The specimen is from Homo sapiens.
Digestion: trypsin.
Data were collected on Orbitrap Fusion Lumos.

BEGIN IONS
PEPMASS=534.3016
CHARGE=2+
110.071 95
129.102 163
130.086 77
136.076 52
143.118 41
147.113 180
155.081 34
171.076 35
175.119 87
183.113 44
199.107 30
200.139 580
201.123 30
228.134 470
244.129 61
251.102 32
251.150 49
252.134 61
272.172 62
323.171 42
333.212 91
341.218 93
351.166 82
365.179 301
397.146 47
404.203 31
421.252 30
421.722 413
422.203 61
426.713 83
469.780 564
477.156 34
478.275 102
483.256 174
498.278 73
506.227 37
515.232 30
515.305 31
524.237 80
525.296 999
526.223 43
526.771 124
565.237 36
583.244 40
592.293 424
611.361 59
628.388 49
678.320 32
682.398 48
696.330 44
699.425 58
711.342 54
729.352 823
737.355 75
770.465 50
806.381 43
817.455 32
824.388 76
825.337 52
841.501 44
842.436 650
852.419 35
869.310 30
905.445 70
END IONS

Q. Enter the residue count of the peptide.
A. Peptide length = 10 residues.

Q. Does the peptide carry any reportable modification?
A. The answer is no.

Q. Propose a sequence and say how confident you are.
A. EPAAAISRPR (confident)

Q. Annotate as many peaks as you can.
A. 175.12 (y(1)), 199.11 (a(2)), 272.17 (y(2)), 351.17 (b(4)-H2O), 421.25 (y(8)(2+)), 422.20 (b(5)-H2O), 469.78 (y(9)(2+)), 498.28 (y(4)-NH3), 515.31 (y(4)), 525.30 (p-H2O(2+)), 611.36 (y(5)-NH3), 628.39 (y(5)), 682.40 (y(6)-NH3), 699.43 (y(6)), 770.47 (y(7)), 841.50 (y(8))